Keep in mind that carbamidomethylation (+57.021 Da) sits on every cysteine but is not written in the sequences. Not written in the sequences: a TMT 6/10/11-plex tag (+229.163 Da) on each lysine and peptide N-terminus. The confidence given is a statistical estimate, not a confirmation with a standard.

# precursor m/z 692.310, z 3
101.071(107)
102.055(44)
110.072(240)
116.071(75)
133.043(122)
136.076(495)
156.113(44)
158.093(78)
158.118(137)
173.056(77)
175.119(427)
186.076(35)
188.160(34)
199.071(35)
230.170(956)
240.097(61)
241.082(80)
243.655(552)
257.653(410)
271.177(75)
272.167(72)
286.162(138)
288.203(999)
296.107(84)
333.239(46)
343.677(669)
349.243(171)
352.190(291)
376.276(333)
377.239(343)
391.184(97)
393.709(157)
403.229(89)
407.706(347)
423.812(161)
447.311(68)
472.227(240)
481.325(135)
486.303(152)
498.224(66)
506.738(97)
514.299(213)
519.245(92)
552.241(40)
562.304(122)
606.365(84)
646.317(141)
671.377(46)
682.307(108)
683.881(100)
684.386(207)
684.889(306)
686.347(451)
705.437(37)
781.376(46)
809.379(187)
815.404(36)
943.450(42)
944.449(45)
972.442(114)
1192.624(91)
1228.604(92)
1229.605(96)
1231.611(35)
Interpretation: FHGDQECYYQDDLR [99%]
Elemental formula: C87[13C]4H128N23[15N]O30S
Taxon: Mus musculus
Residues the ladder does not order: Q10-D11
Marked peaks:
101.071(107) imm Q
102.055(44) imm E
110.072(240) imm H
116.071(75) ?
133.043(122) imm C(cam)
136.076(495) imm Y
156.113(44) ?
158.093(78) y1-NH3
158.118(137) ?
173.056(77) internal GD
175.119(427) y1
186.076(35) ?
188.160(34) ?
199.071(35) ?
230.170(956) whole tag
240.097(61) ?
241.082(80) ?
243.655(552) ?
257.653(410) b2^2
271.177(75) y2-NH3
272.167(72) ?
286.162(138) b3^2
288.203(999) y2
296.107(84) ?
333.239(46) ?
343.677(669) b4^2
349.243(171) a1
352.190(291) ?
376.276(333) ?
377.239(343) b1
391.184(97) ?
393.709(157) ?
403.229(89) y3
407.706(347) b5^2
423.812(161) ?
447.311(68) ?
472.227(240) b6^2
481.325(135) ?
486.303(152) a2
498.224(66) ?
506.738(97) ?
514.299(213) b2
519.245(92) ?
552.241(40) b7^2
562.304(122) ?
606.365(84) ?
646.317(141) y5
671.377(46) ?
682.307(108) ?
683.881(100) ?
684.386(207) ?
684.889(306) ?
686.347(451) b4
705.437(37) ?
781.376(46) ?
809.379(187) y6
815.404(36) ?
943.450(42) b6
944.449(45) b6+i
972.442(114) y7
1192.624(91) ?
1228.604(92) ?
1229.605(96) ?
1231.611(35) ?

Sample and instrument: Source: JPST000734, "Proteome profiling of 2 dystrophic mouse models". The origin of the sample is Mus musculus. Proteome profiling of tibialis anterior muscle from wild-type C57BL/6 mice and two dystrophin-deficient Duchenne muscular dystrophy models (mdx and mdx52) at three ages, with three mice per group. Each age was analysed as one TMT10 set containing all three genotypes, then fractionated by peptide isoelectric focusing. Conditions of this sample: strain: C57BL/6 background; material: tibialis anterior muscle; health: mixed: healthy and Duchenne muscular dystrophy models; time: 80 weeks of age; multiplexed genotypes: wild type, mdx, mdx52 (3 mice each); fraction: IEF fraction 29. Protein cleavage by trypsin. Instrument used: Q Exactive. Fragmentation used: HCD.